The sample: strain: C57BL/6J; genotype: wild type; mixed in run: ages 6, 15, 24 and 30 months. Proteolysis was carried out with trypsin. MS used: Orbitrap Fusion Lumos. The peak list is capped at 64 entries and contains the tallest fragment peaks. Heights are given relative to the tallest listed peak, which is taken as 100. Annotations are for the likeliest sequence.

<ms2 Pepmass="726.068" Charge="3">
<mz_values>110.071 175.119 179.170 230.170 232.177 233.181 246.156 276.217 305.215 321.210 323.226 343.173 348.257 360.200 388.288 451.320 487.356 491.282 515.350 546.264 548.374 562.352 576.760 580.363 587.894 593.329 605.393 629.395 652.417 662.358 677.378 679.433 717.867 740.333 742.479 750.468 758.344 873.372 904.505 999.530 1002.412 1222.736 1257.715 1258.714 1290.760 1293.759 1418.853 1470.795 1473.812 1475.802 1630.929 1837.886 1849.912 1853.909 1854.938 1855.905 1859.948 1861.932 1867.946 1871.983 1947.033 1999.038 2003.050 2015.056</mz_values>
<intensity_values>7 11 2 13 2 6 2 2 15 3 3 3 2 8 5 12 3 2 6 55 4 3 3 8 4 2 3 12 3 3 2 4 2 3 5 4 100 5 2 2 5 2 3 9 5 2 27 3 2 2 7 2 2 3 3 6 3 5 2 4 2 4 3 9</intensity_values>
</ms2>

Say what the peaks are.
y7 758.34; y5 546.26; b7 1418.85; whole tag 305.22; b3 629.40; y1 175.12; y3 360.20; b9 1630.93; b2 515.35; y8 873.37; b4 742.48; y9 1002.41; b5++ 587.89; internal K[+304.2071]E 562.35; b6++ 652.42; y3-NH3 343.17; a2 487.36; y7-H2O 740.33; y2 246.16; y10++ 717.87; internal K[+304.2071]ED 677.38

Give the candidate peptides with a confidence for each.
[+304.2071]-PLNIK[+304.2071]EDPDGENAR 99%

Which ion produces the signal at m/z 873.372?
Assignment for m/z 873.372: y8, i.e. the last 8 residues (DPDGENAR), charge 1+.

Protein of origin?
Myelin expression factor 2 (Myef2, Q8C854), residues 161 to 174.

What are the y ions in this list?
y1, y2, y3, y5, y7, y8, y9 and y10.